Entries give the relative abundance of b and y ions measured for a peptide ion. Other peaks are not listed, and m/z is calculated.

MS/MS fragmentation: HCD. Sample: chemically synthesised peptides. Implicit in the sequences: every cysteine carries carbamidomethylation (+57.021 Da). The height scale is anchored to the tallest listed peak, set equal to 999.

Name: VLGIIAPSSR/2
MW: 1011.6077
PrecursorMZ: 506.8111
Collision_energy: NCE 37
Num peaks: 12
175.119 130 y1
213.160 539 b2
262.151 30 y2
270.181 699 b3
349.183 20 y3
383.265 50 b4
446.236 470 y4
517.273 599 y5
630.357 999 y6
743.441 80 y7
800.462 979 y8
913.547 70 y9

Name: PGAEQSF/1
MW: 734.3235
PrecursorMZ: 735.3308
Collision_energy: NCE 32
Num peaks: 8
155.081 270 b2
166.086 170 y1
226.119 599 b3
253.118 170 y2
355.161 999 b4
381.177 70 y3
483.220 420 b5
570.252 230 b6

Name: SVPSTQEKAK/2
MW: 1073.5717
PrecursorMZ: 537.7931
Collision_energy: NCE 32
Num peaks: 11
147.113 40 y1
187.108 80 b2
218.150 20 y2
346.245 20 y3
396.217 10 y7(2+)
444.743 999 y8(2+)
475.287 10 y4
603.346 10 y5
704.394 70 y6
791.426 100 y7
888.479 300 y8

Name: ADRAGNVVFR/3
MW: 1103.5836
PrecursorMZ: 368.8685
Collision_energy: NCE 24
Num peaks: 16
175.119 140 y1
211.132 50 y3(2+)
260.666 10 y4(2+)
293.141 40 b6(2+)
322.187 999 y2
342.675 30 b7(2+)
343.172 30 b3
414.210 10 b4
421.256 909 y3
459.767 60 y8(2+)
471.231 90 b5
517.281 110 y9(2+)
520.324 120 y4
585.274 669 b6
634.367 10 y5
684.342 240 b7

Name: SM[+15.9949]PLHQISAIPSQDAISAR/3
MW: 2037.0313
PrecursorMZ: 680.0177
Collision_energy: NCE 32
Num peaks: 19
175.119 30 y1
235.075 60 b2
333.188 50 y3
446.272 40 y4
455.726 50 b8(2+)
472.743 380 y9(2+)
491.245 40 b9(2+)
517.309 150 y5
529.285 20 y10(2+)
582.270 40 b5
632.336 120 y6
710.329 70 b6
760.395 150 y7
823.413 80 b7
847.427 240 y8
910.445 50 b8
944.480 999 y9
981.482 260 b9
1094.566 140 b10

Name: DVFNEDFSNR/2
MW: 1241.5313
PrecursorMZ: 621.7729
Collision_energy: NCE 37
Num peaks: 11
175.119 210 y1
215.103 370 b2
289.162 110 y2
362.171 30 b3
376.194 310 y3
523.262 999 y4
605.257 10 b5
638.289 569 y5
767.332 500 y6
881.375 659 y7
1028.443 490 y8

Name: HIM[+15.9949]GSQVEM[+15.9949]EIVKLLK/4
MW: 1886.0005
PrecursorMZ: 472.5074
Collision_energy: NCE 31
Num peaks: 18
147.113 999 y1
199.596 294 b3(2+)
251.150 735 b2
260.197 382 y2
271.623 88 b5(2+)
373.281 382 y3
398.186 147 b3
455.207 588 b4
495.307 529 y8(2+)
501.376 500 y4
542.239 382 b5
559.828 705 y9(2+)
600.444 823 y5
609.362 735 y10(2+)
670.298 588 b6
713.528 323 y6
842.571 382 y7
989.606 147 y8

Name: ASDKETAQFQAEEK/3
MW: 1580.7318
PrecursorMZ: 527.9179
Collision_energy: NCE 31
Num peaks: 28
147.113 190 y1
159.076 240 b2
274.103 30 b3
276.155 180 y2
302.650 70 y5(2+)
316.648 30 b6(2+)
352.167 90 b7(2+)
376.185 130 y6(2+)
402.198 60 b4
405.198 140 y3
416.196 90 b8(2+)
476.235 729 y4
489.730 30 b9(2+)
531.241 150 b5
589.278 80 b11(2+)
604.294 480 y5
632.289 370 b6
654.825 80 y11(2+)
703.326 579 b7
712.339 230 y12(2+)
751.362 999 y6
755.855 130 y13(2+)
831.384 390 b8
879.421 190 y7
950.458 30 y8
978.453 60 b9
1051.505 100 y9
1180.548 60 y10